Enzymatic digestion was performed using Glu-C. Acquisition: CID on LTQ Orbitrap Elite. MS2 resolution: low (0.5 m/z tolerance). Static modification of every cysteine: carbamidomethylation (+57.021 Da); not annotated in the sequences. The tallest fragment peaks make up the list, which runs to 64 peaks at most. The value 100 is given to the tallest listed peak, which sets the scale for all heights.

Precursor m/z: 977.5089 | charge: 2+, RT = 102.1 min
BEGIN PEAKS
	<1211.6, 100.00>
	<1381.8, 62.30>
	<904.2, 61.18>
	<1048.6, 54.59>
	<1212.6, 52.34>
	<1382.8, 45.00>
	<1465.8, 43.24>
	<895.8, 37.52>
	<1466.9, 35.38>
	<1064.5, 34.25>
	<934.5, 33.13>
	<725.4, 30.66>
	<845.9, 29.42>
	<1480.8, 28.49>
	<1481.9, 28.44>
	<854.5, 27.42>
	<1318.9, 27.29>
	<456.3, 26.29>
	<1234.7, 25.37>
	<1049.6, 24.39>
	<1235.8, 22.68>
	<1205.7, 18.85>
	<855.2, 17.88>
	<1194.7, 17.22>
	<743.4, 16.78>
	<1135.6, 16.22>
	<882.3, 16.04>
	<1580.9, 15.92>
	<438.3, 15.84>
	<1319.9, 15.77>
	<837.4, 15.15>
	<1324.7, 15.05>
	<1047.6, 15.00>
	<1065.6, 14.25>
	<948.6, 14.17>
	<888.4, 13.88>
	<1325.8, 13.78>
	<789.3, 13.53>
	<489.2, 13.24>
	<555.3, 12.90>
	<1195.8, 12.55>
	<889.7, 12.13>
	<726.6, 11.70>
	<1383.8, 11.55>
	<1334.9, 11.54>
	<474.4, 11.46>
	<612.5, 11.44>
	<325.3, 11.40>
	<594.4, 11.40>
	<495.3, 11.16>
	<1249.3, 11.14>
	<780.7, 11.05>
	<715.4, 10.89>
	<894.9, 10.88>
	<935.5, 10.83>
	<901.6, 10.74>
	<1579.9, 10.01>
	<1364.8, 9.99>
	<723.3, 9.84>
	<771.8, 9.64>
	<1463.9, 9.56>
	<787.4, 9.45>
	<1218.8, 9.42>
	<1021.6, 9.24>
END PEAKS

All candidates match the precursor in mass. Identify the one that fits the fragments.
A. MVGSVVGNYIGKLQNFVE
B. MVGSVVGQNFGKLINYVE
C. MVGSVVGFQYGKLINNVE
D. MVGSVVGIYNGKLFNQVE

Select D (MVGSVVGIYNGKLFNQVE). The number of matched b and y ions is 12 for A, 9 for B, 8 for C and 15 for D.

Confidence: 99%
Peak labels: {"456.3": "b5-18", "474.4": "b5", "489.2": "y4", "555.3": "b6-18", "715.4": "a8", "725.4": "b8-18", "726.6": "b8-18+i", "743.4": "b8", "888.4": "b9-18", "904.2": "b17(2+)", "934.5": "y8", "935.5": "y8+i", "1048.6": "y9", "1049.6": "y9+i", "1205.7": "b12", "1211.6": "y10", "1212.6": "y10+i", "1324.7": "y11", "1325.8": "y11+i", "1381.8": "y12", "1382.8": "y12+i", "1465.8": "b14", "1466.9": "b14+i", "1480.8": "y13", "1481.9": "y13+i", "1579.9": "y14 or b15"}